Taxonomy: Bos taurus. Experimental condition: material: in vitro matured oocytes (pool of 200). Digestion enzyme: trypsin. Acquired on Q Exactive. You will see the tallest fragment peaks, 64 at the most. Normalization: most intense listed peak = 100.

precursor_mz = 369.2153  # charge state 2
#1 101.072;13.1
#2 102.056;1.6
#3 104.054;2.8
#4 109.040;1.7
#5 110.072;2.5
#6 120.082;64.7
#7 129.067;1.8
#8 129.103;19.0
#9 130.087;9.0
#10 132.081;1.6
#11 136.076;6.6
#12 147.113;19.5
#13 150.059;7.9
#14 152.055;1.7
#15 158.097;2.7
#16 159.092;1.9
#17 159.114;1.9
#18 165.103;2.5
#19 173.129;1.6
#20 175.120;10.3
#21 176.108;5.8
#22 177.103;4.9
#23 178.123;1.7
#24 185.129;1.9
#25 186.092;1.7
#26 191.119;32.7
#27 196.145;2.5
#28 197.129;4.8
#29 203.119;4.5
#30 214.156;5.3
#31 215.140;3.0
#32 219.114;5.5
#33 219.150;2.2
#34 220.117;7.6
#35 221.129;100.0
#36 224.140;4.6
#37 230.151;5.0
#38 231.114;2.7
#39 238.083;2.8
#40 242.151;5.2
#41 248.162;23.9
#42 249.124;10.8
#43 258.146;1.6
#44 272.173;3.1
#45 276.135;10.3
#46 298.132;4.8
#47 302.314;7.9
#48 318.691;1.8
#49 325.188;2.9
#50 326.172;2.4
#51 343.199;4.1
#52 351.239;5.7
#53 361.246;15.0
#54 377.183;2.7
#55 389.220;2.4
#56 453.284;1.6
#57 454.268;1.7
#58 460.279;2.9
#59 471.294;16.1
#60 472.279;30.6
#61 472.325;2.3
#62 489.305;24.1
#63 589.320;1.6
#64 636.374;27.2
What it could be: {"AGFTLTK": "90%"}
Elemental formula: C34H56N8O10 | Calculated monoisotopic mass: 736.4119 Da | Mass error: +5.6 ppm | Matched intensity: 31% | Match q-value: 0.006
Annotation:
147.113	y1+
248.162	y2+
361.246	y3+
129.067	b2+
276.135	b3+
377.183	b4+
129.103	y1-H2O+
130.087	y1-NH3+
230.151	y2-H2O+
101.072	a2+
120.082	immonium F